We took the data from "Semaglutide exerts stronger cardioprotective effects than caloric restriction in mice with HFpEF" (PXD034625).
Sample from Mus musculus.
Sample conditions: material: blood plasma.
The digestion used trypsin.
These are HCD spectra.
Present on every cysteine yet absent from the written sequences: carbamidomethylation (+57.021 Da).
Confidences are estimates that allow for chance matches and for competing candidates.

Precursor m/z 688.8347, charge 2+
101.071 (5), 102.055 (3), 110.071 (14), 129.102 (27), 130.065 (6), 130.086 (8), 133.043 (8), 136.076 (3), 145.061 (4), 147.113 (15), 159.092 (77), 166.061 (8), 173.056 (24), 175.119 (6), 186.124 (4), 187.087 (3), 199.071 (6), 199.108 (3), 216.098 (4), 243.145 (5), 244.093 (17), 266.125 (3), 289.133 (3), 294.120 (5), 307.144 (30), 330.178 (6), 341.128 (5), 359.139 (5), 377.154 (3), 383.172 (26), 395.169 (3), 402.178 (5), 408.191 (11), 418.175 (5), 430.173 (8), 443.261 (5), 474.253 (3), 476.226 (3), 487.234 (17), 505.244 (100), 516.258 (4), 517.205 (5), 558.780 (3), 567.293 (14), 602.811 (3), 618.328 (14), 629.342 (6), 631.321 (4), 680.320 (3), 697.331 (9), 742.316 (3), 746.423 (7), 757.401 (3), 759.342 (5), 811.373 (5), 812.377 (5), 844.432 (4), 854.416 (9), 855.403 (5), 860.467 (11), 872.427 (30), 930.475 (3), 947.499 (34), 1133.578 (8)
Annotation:
mz,ion
129.10,y1-H2O
130.09,y1-NH3
133.04,Imm-C(cam)
145.06,a2
147.11,y1
159.09,Imm-W
173.06,b2
199.11,internal PT
216.10,a3
243.15,internal NK
244.09,b3
289.13,y2-H2O
307.14,y2
330.18,internal SNK
341.13,internal PTC-H2O
359.14,internal PTC
402.18,a4
408.19,y3
430.17,b4
443.26,internal SNKI
474.25,y8^2+
487.23,y4-H2O
505.24,y4
516.26,internal WSNK
517.21,b5
558.78,y9-NH3^2+
567.29,y9^2+
602.81,y10^2+
618.33,y5
631.32,y11^2+
680.32,parent-NH3^2+
742.32,b7-NH3
746.42,y6
759.34,b7
844.43,a8
854.42,b8-H2O
855.40,b8-NH3
860.47,y7
872.43,b8
930.48,y8-NH3
947.50,y8
1133.58,y9
Best match: DGAWSNKIPTCK
ID confidence: 99%
PTMs: only the fixed ones
Calculated monoisotopic mass: 1375.6554 Da
Intensity explained: 81%